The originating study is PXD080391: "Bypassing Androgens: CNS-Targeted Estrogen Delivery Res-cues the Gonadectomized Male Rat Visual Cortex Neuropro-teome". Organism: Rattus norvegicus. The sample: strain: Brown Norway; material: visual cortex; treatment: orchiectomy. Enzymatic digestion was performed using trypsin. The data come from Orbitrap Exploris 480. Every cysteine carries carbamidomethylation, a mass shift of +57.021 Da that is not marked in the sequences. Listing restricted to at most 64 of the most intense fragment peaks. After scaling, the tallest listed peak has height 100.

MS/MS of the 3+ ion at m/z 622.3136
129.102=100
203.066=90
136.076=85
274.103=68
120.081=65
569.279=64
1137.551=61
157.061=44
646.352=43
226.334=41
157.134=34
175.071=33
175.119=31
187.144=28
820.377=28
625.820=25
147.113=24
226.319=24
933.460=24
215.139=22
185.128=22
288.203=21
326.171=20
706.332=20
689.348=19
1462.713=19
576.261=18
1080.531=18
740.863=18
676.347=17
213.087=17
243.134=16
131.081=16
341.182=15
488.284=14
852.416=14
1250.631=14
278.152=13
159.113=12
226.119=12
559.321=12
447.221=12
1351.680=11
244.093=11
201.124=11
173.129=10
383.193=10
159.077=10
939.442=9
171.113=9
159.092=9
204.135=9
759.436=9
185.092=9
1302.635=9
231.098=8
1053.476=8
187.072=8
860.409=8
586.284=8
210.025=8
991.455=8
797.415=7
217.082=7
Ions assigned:
* 129.102 = y(1)-H2O
* 136.076 = immonium Y
* 147.113 = y(1)
* 204.135 = y(2)
* 326.171 = b(3)-NH3
* 447.221 = y(4)
* 576.261 = y(5)
* 586.284 = b(5)
* 689.348 = y(6)
* 852.416 = y(7)
* 939.442 = y(8)
* 1053.476 = y(9)
Interpretation: QLTQDLLNSYIENEGK (confidence 0.99)
Mods: none; Calculated monoisotopic mass: 1863.9214 Da; Precursor mass error: -1.3 ppm; Source protein: Heat shock 70 kDa protein 4L (Hspa4l, F7F2F3); Residues: 770-785; Taxon: Rattus norvegicus; Residues whose order the peaks leave open: Q1-D5, N13-E14
Further peaks fit a co-eluting peptide: SDALETLGFLNHYQMK (3+), giving b(2) 203.066, b(3) 274.103, y(2) 278.152, y(4) 569.279, y(5) 706.332, y(6) 820.377, y(7) 933.460, y(8) 1080.531, y(9) 1137.551, y(10) 1250.631, y(11) 1351.680